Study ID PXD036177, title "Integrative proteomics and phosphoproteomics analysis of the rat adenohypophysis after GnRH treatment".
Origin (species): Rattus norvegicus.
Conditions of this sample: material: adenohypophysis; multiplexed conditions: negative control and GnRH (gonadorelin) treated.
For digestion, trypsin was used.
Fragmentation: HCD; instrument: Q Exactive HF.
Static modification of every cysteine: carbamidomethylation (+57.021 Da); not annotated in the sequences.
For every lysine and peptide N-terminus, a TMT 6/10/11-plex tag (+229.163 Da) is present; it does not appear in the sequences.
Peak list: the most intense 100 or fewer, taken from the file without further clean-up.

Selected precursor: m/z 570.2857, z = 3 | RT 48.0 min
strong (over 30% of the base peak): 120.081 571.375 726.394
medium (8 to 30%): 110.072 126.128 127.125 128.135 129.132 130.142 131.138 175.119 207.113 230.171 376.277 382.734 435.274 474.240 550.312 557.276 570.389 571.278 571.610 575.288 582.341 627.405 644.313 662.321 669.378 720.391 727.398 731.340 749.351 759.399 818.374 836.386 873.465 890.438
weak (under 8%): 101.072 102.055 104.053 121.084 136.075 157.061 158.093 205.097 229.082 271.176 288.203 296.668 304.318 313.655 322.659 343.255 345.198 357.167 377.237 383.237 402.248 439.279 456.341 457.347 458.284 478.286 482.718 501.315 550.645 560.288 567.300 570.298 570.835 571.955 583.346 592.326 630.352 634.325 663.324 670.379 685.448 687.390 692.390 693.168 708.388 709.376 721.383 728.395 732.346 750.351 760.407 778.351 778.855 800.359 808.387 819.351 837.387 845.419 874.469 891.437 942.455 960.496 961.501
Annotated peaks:
- y1, 175.119
- y2, 288.203
- y3, 435.274
- y4, 582.341
- y5, 669.378
- y6, 726.394
- y7, 873.465
- y8, 960.496
- b1, 345.198
- b2, 474.240
- b3, 575.288
- b4, 662.321
- b5, 749.351
- b6, 836.386
- y1-NH3, 158.093
- y2-NH3, 271.176
- y6-H2O, 708.388
- b3-H2O, 557.276
- b4-H2O, 644.313
- b5-H2O, 731.340
- b6-H2O, 818.374
- a4, 634.325
- a6, 808.387
- internal FG, 205.097
- Imm-E, 102.055
- Imm-F, 120.081
- cleaved tag, 230.171
- reporter ion, 126.128
- reporter ion, 127.125
- reporter ion, 128.135
- reporter ion, 129.132
- reporter ion, 130.142
- reporter ion, 131.138
- Imm-F isotope, 121.084
- y4 isotope, 583.346
- b4 isotope, 663.324
- y5 isotope, 670.379
- y6 isotope, 727.398
- y6 2nd isotope, 728.395
- b5-H2O isotope, 732.346
- b5 isotope, 750.351
- b6 isotope, 837.387
- y7 isotope, 874.469
- y8 isotope, 961.501
Proposed peptide: DETSSSFGSFFLR
Confidence in the match: 99%
Modifications: only the fixed ones; Formula: C74[13C]4H114N17[15N]O25; Calculated monoisotopic mass: 1707.8307 Da; Error: +2.7 ppm; Share of listed intensity explained: 57%; Backbone bonds with an ion: 12 of 12; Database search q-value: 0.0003; Protein: Leucine-rich PPR motif-containing protein, mitochondrial (Lrpprc, Q5SGE0); Protein's organism: Rattus norvegicus; Measured neutral mass: 1707.835 Da; Residues whose order the peaks leave open: none